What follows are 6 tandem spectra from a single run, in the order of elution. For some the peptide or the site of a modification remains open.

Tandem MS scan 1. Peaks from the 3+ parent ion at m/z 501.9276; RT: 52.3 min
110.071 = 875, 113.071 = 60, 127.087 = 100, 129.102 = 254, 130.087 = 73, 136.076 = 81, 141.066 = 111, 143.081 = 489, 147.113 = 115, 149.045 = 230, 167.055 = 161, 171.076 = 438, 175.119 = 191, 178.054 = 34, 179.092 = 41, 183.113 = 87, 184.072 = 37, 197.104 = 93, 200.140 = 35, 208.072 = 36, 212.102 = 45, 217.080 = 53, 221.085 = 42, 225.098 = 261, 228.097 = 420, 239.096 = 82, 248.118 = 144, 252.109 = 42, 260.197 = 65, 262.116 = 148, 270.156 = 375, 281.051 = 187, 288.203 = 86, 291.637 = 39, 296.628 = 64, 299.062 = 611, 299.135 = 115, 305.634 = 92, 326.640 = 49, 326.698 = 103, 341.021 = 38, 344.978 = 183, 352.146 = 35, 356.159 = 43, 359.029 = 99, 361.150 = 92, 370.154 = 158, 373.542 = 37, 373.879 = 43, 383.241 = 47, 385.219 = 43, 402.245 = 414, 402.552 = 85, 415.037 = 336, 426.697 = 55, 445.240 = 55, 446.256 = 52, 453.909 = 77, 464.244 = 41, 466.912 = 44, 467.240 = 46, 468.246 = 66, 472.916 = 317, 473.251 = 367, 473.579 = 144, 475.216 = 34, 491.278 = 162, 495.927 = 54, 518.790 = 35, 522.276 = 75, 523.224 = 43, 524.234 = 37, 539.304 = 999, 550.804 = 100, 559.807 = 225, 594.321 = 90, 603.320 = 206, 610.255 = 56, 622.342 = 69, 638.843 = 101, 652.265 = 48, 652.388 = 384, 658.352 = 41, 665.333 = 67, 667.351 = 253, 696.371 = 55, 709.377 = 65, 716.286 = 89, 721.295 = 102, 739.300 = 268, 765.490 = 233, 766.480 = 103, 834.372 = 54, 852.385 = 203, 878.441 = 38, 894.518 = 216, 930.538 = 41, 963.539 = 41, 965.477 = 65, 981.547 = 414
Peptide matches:
- (+26.02)-SGGASHSELIHNLR: medium, 80%
Peak identities:
  175.12 y1+
  288.20 y2+
  402.25 y3+
  539.30 y4+
  270.16 y4++
  652.39 y5+
  326.70 y5++
  383.24 y6++
  894.52 y7+
  981.55 y8+
  491.28 y8++
  559.81 y9++
  603.32 y10++
  638.84 y11++
  667.35 y12++
  445.24 y12+++
  464.24 y13+++
  171.08 b2+
  228.10 b3+
  299.14 b4+
  523.22 b6+
  262.12 b6++
  610.26 b7+
  305.63 b7++
  739.30 b8+
  370.15 b8++
  852.39 b9+
  426.70 b9++
  965.48 b10+
  665.33 b13++
  385.22 y3-NH3+
  522.28 y4-NH3+
  963.54 y8-H2O+
  550.80 y9-H2O++
  594.32 y10-H2O++
  658.35 y12-H2O++
  296.63 b7-H2O++
  721.30 b8-H2O+
  361.15 b8-H2O++
  834.37 b9-H2O+
  143.08 a2+
  495.93 precursor-H2O+++
  197.10 internal SH-CO
  217.08 internal SE
  225.10 internal SH
  252.11 internal HN
  110.07 imm H

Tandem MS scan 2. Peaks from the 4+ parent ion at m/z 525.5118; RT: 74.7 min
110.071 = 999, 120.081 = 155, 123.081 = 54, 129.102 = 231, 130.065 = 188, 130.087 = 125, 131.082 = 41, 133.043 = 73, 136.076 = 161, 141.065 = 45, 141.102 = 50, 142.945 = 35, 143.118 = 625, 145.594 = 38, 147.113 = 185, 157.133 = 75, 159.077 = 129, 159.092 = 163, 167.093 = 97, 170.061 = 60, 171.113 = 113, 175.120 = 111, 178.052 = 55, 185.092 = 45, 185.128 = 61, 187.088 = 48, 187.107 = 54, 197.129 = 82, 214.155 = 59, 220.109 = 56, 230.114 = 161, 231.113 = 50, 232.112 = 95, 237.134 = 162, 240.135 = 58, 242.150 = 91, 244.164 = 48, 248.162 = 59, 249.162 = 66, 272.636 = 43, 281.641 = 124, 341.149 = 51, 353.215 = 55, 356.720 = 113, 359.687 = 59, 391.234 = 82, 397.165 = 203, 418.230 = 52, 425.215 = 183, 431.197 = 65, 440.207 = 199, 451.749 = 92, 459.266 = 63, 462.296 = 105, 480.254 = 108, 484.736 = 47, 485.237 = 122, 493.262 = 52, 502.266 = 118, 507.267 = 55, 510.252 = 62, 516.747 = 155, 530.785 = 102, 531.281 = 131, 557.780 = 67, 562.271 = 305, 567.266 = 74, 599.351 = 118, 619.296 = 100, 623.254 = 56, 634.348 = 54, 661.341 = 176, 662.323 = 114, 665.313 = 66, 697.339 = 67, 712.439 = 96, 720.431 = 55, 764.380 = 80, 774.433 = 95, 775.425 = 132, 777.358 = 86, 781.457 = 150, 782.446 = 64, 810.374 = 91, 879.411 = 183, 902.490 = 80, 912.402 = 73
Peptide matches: unassigned

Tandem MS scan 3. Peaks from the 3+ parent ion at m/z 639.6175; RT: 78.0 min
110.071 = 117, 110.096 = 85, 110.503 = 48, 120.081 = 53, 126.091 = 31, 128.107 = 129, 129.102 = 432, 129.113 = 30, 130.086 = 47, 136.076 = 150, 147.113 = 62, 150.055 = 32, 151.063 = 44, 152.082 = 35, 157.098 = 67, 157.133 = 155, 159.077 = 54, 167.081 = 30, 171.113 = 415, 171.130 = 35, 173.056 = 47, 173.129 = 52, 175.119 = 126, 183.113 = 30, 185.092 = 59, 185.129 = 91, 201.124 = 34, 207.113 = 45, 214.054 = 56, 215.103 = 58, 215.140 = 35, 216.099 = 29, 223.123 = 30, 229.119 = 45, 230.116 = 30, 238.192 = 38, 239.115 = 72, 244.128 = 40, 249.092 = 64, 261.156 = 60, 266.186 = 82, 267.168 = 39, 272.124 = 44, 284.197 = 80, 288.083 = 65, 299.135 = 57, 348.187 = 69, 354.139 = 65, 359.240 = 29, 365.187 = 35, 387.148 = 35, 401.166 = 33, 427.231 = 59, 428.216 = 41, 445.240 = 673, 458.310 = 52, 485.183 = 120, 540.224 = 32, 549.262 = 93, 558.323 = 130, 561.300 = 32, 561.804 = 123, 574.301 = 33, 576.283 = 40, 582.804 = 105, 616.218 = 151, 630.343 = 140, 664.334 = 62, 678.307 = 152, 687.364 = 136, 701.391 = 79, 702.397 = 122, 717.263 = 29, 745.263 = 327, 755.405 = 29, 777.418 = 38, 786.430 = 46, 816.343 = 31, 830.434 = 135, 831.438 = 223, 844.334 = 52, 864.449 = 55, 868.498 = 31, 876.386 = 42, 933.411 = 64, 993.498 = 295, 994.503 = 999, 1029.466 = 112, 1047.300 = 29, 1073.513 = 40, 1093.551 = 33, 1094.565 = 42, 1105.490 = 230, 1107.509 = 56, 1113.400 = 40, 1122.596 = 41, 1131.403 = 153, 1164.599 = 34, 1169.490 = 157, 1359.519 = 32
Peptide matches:
- HTDMMEVDGDVEIPSNK: high, 99%
Molecular formula: C78H125N21O31S2; Monoisotopic mass: 1915.8292 Da; Precursor error: +0.8 ppm; Organism: Mus musculus; Specificity: one end was not made by the enzyme
Peak identities:
  147.11 y1+
  261.16 y2+
  348.19 y3+
  445.24 y4+
  223.12 y4++
  558.32 y5+
  687.36 y6+
  786.43 y7+
  1073.51 y10+
  239.12 b2+
  354.14 b3+
  485.18 b4+
  616.22 b5+
  745.26 b6+
  844.33 b7+
  1131.40 b10+
  1359.52 b12+
  129.10 y1-H2O+
  130.09 y1-NH3+
  244.13 y2-NH3+
  427.23 y4-H2O+
  428.22 y4-NH3+
  1113.40 b10-H2O+
  272.12 internal VDG
  288.08 internal DGD
  299.14 internal PSN
  387.15 internal VDGD
  401.17 internal EVDG
  110.07 imm H

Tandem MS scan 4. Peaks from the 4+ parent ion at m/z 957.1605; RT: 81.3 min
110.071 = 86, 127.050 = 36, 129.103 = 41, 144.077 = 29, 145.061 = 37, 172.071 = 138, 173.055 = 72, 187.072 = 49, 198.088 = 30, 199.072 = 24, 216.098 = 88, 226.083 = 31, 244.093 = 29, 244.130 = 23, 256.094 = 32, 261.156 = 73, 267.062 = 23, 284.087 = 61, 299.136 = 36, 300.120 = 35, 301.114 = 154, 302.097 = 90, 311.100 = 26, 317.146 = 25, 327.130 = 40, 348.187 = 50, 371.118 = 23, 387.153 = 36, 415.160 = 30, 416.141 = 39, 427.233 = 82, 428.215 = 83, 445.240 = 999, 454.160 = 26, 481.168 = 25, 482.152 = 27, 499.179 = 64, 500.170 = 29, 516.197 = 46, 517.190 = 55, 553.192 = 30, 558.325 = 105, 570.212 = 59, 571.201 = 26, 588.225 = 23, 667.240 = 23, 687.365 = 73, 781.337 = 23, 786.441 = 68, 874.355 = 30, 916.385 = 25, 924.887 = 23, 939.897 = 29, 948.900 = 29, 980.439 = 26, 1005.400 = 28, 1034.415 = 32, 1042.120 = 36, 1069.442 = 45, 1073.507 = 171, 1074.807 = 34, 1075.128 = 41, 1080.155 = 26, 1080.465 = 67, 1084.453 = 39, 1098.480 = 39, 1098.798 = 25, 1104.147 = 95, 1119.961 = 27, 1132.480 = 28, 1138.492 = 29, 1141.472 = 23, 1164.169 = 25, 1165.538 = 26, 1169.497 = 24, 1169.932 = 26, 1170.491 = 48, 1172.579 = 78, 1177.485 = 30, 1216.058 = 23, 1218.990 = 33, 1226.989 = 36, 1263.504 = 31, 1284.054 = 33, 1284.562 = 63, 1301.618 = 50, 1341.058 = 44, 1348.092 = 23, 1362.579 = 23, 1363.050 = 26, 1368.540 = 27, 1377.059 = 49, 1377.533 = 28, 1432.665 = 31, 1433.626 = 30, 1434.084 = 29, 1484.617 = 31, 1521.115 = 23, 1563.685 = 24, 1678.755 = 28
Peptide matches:
- N(+0.98)GENTANGEENGAHTIANNHTDMMEVDGDVEIPSNK: medium, 80%
- NGEN(+0.98)TANGEENGAHTIANNHTDMMEVDGDVEIPSNK: very low, 15%
Organism: Mus musculus
Peak identities (top candidate):
  261.16 y2+
  348.19 y3+
  445.24 y4+
  558.33 y5+
  687.37 y6+
  786.44 y7+
  1073.51 y10+
  1172.58 y11+
  1301.62 y12+
  1432.67 y13+
  1563.69 y14+
  1348.09 y25++
  1042.12 y29+++
  173.06 b2+
  302.10 b3+
  416.14 b4+
  517.19 b5+
  588.23 b6+
  1377.06 b26++
  129.10 y1-H2O+
  244.13 y2-NH3+
  427.23 y4-H2O+
  428.22 y4-NH3+
  284.09 b3-H2O+
  499.18 b5-H2O+
  500.17 b5-NH3+
  570.21 b6-H2O+
  571.20 b6-NH3+
  1368.54 b26-NH3++
  145.06 a2+
  144.08 internal NG-CO
  172.07 internal NG
  187.07 internal GE
  198.09 internal NT-H2O
  216.10 internal NT
  226.08 internal EN-H2O
  244.09 internal EN
  299.14 internal PSN
  301.11 internal GEN
  387.15 internal VDGD
  110.07 imm H

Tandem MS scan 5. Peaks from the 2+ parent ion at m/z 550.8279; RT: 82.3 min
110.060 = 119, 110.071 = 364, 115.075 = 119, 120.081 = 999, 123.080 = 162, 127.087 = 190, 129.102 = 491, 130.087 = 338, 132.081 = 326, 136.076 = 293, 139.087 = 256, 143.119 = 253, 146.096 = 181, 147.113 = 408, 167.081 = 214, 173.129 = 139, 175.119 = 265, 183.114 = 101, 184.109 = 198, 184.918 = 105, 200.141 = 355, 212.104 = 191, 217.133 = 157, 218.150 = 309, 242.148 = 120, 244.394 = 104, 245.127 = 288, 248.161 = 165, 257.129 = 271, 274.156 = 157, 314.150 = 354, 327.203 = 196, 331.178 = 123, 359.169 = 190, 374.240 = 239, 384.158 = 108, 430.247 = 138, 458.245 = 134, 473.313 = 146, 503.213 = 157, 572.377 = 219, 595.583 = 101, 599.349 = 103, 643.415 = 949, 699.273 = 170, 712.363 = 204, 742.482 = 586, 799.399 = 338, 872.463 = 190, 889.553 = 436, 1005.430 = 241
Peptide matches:
- (+57.02)-GPFVAVVGVAK: medium, 70%
Peak identities:
  147.11 y1+
  218.15 y2+
  374.24 y4+
  473.31 y5+
  572.38 y6+
  643.42 y7+
  742.48 y8+
  889.55 y9+
  212.10 b2+
  359.17 b3+
  458.25 b4+
  129.10 y1-H2O+
  130.09 y1-NH3+
  200.14 y2-H2O+
  184.11 a2+
  331.18 a3+
  430.25 a4+
  217.13 internal PF-CO
  245.13 internal PF
  327.20 internal AVVG
  120.08 imm F

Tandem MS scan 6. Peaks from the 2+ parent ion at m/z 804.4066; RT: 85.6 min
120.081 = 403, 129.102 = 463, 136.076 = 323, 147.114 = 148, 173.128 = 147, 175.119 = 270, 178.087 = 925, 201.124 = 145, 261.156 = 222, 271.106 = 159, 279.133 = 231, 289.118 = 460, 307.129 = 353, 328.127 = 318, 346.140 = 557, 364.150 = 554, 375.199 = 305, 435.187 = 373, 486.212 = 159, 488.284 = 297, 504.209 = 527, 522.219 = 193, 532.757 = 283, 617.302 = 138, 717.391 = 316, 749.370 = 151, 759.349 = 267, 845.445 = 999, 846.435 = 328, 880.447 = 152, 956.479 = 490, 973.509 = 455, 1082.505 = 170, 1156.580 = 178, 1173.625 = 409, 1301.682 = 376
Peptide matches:
- (+42.01)-YTGASLQGATQLNNK: fairly high, 90%
Molecular formula: C68H110N20O25; Monoisotopic mass: 1606.7951 Da; Precursor error: +2.2 ppm; Organism: Mus musculus
Peak identities:
  147.11 y1+
  261.16 y2+
  375.20 y3+
  488.28 y4+
  717.39 y6+
  845.45 y8+
  973.51 y9+
  1173.63 y11+
  1301.68 y13+
  307.13 b2+
  364.15 b3+
  435.19 b4+
  522.22 b5+
  129.10 y1-H2O+
  956.48 y9-NH3+
  289.12 b2-H2O+
  346.14 b3-H2O+
  504.21 b5-H2O+
  178.09 a1+
  279.13 a2+
  173.13 internal SL-CO
  201.12 internal SL
  136.08 imm Y

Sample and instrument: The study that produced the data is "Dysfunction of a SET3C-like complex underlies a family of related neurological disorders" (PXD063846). The sample is from Mus musculus. Recorded for this sample: strain: Flp-In T-REx 293; material: cells; genotype: TBLR1 knockout; treatment: bait: wild-type TBLR1-mCherry. The digesting enzyme was trypsin. The data were collected using HCD fragmentation.